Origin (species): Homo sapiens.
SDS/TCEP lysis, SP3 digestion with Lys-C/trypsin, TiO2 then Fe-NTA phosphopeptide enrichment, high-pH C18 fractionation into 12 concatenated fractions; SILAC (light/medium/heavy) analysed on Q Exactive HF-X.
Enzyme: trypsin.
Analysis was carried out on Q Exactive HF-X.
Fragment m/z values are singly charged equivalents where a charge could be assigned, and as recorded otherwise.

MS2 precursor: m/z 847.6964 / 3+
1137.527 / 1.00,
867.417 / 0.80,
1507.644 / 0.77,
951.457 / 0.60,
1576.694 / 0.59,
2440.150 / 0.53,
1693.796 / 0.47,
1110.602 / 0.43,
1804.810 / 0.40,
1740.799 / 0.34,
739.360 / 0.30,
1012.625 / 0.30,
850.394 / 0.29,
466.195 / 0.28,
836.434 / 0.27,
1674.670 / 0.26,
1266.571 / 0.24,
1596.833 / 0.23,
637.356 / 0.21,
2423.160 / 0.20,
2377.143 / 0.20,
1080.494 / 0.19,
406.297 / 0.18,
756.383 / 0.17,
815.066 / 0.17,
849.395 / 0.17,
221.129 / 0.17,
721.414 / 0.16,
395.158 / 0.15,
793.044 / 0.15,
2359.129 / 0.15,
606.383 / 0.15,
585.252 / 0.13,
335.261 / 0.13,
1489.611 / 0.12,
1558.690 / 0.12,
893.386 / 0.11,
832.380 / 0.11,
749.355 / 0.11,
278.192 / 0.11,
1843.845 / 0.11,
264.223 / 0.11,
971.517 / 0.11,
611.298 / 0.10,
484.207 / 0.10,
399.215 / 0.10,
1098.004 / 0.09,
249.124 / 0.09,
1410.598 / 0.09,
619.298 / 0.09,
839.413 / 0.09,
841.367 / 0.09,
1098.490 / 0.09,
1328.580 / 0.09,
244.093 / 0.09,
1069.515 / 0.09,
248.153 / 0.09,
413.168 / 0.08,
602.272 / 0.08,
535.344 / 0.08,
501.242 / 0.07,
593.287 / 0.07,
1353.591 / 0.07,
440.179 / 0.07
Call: FTDK(+4)DQQPS(ph)GSEGEDDDAEAALK(+4)
Chance of being right: 0.75
Also possible: FTDK(+4)DQQPSGS(ph)EGEDDDAEAALK(+4) (0.20)
Too few site-determining ions to place the modification firmly.
Protein match: THUMP domain-containing protein 1 (THUMPD1, Q9NXG2); Measured neutral mass: 2540.067 Da
Identified fragments under the best match: {"264.223": "y2+", "335.261": "y3+", "406.297": "y4+", "535.344": "y5+", "606.383": "y6+", "721.414": "y7+", "836.434": "y8+", "951.457": "y9+", "1080.494": "y10+", "1137.527": "y11+", "1266.571": "y12+", "1353.591": "y13+", "1410.598": "y14+", "1674.670": "y16+", "249.124": "b2+", "611.298": "b5+", "739.360": "b6+", "867.417": "b7+", "1576.694": "y16-H3PO4+", "1098.004": "y21-H3PO4++", "593.287": "b5-H2O+", "849.395": "b7-H2O+", "850.394": "b7-NH3+", "221.129": "a2+", "244.093": "int DQ", "248.153": "int DK(+4)"}